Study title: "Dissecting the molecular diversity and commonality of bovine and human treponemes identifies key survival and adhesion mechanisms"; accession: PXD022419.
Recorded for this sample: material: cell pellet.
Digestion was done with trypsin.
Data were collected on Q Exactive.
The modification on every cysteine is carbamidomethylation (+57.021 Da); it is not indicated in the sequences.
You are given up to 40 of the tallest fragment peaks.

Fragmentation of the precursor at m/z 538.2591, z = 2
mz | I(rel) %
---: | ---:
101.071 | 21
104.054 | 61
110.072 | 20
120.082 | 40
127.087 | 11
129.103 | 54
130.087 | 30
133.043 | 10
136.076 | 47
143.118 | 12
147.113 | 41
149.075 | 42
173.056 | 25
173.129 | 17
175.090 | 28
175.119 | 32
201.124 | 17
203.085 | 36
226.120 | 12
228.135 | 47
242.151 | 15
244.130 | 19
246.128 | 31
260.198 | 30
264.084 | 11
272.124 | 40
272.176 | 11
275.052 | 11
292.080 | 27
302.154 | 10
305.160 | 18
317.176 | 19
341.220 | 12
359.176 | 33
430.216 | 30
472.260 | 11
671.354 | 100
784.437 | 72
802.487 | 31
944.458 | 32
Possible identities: {"MCISYVFR": 0.99}
Chemical formula: C48H74N12O12S2 | Precursor error: +4.3 ppm | Intensity explained: 36% | Bond coverage: 3 of 7 | Order not shown by the fragments: M1-C2, S4-F7
Fragment matches: {"y1+": 175.12, "y5+": 671.35, "y6+": 784.44, "b2+": 292.08, "y2-NH3+": 305.16, "a2+": 264.08, "M immonium": 104.05, "F immonium": 120.08, "C(cam) immonium": 133.04, "Y immonium": 136.08}